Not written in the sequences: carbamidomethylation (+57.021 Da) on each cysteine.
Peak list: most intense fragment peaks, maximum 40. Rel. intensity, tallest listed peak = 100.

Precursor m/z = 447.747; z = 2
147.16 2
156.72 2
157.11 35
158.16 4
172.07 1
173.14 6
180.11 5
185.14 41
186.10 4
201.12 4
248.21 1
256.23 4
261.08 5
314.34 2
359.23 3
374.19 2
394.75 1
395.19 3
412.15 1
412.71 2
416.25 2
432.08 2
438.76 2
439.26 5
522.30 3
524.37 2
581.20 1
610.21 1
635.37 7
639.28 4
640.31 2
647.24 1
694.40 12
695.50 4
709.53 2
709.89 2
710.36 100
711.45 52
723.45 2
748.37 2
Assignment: AIADYITK - 99%
Elemental formula: C41H67N9O13; Share of listed intensity explained: 72%; Cleavages seen: 3 of 7; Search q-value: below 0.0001; Protein: methionine synthase (AB1Y20_000608, A0AB34K906); Residues: 82-89
Fragment assignments:
147.16 → y1
639.28 → y5
710.36 → y6
185.14 → b2
256.23 → b3
157.11 → a2
438.76 → p-H2O^2
640.31 → y5 13C
711.45 → y6 13C

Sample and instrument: Source organism: Prymnesium parvum. Experimental condition: strain: 12B1; material: lyophilized cell pellet; extract: tryptic peptides (urea/SDS lysate). Protease for the digest: trypsin. These are CID spectra acquired on Orbitrap Fusion. Fragment masses are of low resolution, good to about 0.5 m/z.